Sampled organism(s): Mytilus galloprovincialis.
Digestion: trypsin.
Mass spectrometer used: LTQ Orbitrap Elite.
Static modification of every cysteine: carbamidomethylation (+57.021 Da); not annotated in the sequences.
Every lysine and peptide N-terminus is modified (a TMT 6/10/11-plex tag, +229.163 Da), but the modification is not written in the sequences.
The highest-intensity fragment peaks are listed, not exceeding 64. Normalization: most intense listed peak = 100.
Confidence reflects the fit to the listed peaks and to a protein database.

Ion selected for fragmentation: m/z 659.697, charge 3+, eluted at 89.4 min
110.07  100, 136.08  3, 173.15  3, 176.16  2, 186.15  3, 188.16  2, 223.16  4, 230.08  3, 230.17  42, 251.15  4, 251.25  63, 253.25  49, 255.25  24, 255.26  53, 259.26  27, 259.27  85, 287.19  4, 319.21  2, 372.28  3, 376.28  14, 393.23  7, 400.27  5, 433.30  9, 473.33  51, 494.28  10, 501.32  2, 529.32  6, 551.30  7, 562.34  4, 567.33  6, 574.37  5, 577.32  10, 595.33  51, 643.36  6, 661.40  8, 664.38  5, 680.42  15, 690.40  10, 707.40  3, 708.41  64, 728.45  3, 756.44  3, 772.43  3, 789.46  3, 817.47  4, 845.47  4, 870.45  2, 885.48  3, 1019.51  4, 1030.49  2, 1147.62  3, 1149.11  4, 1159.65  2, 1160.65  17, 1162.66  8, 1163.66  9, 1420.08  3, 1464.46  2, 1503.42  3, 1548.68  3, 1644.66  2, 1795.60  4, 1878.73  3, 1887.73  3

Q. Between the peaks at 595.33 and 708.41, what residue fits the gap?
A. For a gap of 113.08, the match is leucine or isoleucine (L/I), with residue mass 113.08.

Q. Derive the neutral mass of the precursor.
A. Mass (neutral) 1976.069 Da, computed as (m/z − 1.00728) × 3.

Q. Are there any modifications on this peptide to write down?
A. No, nothing to report.

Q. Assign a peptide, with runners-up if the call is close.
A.
1. YTTLHLNDESTPK, probability 99%

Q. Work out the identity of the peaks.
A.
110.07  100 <imm H>, 136.08  3 <imm Y>, 173.15  3 <?>, 176.16  2 <?>, 186.15  3 <?>, 188.16  2 <?>, 223.16  4 <internal LH-CO>, 230.08  3 <internal ND>, 230.17  42 <intact tag>, 251.15  4 <internal LH>, 251.25  63 <?>, 253.25  49 <?>, 255.25  24 <?>, 255.26  53 <?>, 259.26  27 <?>, 259.27  85 <?>, 287.19  4 <?>, 319.21  2 <?>, 372.28  3 <?>, 376.28  14 <y1>, 393.23  7 <b1>, 400.27  5 <?>, 433.30  9 <?>, 473.33  51 <y2>, 494.28  10 <b2>, 501.32  2 <?>, 529.32  6 <?>, 551.30  7 <?>, 562.34  4 <?>, 567.33  6 <a3>, 574.37  5 <y3>, 577.32  10 <b3-H2O>, 595.33  51 <b3>, 643.36  6 <?>, 661.40  8 <y4>, 664.38  5 <?>, 680.42  15 <a4>, 690.40  10 <b4-H2O>, 707.40  3 <?>, 708.41  64 <b4>, 728.45  3 <?>, 756.44  3 <?>, 772.43  3 <y5-H2O>, 789.46  3 <?>, 817.47  4 <a5>, 845.47  4 <b5>, 870.45  2 <?>, 885.48  3 <?>, 1019.51  4 <y7>, 1030.49  2 <?>, 1147.62  3 <?>, 1149.11  4 <?>, 1159.65  2 <?>, 1160.65  17 <?>, 1162.66  8 <?>, 1163.66  9 <?>, 1420.08  3 <?>, 1464.46  2 <?>, 1503.42  3 <?>, 1548.68  3 <?>, 1644.66  2 <?>, 1795.60  4 <?>, 1878.73  3 <?>, 1887.73  3 <?>

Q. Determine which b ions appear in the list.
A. b1, b2, b3, b4 and b5.

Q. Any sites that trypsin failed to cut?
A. There are none.

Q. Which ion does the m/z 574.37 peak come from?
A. The annotation at m/z 574.37 is y3, which stands for the last 3 residues (TPK), charge 1+.

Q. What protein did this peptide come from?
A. CYRIA/CYRIB Rac1 binding domain-containing protein (MGAL_10B050588, A0A8B6FTK4), residues 306 to 318.